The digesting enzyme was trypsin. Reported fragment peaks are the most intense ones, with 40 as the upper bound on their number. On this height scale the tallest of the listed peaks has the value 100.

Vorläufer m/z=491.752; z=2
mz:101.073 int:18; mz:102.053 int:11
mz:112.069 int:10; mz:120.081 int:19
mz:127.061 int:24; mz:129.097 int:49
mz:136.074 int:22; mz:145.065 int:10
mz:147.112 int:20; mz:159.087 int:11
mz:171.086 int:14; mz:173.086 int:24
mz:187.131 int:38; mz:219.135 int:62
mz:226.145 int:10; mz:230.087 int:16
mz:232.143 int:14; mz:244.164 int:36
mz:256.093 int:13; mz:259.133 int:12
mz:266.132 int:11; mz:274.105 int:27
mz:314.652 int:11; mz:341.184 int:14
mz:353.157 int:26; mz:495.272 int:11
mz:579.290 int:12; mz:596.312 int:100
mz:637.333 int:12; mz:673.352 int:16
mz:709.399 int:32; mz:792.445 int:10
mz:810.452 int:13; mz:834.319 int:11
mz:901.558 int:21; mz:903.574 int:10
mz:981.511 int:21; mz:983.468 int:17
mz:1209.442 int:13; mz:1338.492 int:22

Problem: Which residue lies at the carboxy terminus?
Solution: Residue: lysine (K).

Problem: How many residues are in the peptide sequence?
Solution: 9 amino acid residues.

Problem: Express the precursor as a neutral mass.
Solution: The m/z less the proton mass (1.00728), all multiplied by 2, is 981.489 Da.

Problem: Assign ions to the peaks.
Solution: 147.112 y1 | 244.164 y2 | 495.272 y4 | 596.312 y5 | 709.399 y6 | 810.452 y7 | 274.105 b3 | 579.290 y5-NH3 | 792.445 y7-H2O | 256.093 b3-H2O | 353.157 internal TNH

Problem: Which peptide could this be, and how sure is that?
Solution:
1. GDTITNHPK, probability 0.99